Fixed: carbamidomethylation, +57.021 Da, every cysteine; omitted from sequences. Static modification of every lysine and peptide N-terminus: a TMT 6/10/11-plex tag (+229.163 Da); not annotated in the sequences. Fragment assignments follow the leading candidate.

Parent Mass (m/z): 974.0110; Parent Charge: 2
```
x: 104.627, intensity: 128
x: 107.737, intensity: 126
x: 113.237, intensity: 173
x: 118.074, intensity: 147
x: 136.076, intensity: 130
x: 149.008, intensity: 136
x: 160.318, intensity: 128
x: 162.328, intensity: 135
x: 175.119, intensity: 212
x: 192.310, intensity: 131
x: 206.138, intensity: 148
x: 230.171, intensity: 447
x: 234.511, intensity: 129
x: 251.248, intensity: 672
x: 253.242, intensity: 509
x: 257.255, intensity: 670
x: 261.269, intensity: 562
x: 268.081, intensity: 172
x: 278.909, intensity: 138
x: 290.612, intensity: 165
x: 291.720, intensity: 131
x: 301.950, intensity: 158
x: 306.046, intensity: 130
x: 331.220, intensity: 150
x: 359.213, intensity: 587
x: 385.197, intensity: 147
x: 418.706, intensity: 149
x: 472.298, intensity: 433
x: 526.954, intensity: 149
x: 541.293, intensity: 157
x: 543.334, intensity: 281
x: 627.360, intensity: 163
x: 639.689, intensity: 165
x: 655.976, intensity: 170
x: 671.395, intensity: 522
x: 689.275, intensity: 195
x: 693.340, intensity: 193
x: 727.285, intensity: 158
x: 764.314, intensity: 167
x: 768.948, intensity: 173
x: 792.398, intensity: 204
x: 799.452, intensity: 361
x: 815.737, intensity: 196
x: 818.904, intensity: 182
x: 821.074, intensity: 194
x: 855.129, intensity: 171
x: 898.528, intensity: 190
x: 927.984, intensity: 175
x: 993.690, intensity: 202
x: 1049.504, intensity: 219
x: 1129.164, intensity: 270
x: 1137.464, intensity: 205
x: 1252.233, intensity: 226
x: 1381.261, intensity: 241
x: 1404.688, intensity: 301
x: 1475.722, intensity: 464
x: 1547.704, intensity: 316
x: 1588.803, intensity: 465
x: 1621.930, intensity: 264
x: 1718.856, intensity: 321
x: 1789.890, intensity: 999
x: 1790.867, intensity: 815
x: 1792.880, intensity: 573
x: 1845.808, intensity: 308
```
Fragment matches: 359.21 = b(1), 671.40 = b(4), 1588.80 = y(14), 1475.72 = y(13), 230.17 = cleaved tag, 472.30 = b(2), 799.45 = b(5), 1404.69 = y(12), 543.33 = b(3), 1049.50 = y(9), 175.12 = y(1), 792.40 = y(7), 693.34 = y(6), 898.53 = b(6), 331.22 = a(1)
Putative peptide: ELAQQVQEVANEFGR
Conf.: confident, 99%
Modified residues: only the fixed ones
Chemical formula: C81[13C]4H136N23[15N]O28
Calculated mass: 1946.0060 Da
Precursor error: +0.7 ppm
Share of listed intensity explained: 29%
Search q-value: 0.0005
Precursor neutral mass: 1946.007 Da
Order not fixed by the main ion series: Q7-E8, A10-G14

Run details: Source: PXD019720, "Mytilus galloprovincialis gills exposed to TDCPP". Sample origin: Mytilus galloprovincialis. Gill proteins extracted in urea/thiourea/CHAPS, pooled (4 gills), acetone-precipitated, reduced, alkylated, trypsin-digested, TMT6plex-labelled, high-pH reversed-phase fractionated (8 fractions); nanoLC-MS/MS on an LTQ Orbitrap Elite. The sample: run type: fraction series; material: gills; mixed conditions: control, solvent control (acetone) and TDCPP 10 µg/L at 7 and 28 days; extract: high pH reversed-phase peptide fraction; fraction: fraction 4. Protein cleavage by trypsin. The instrument in this experiment was LTQ Orbitrap Elite.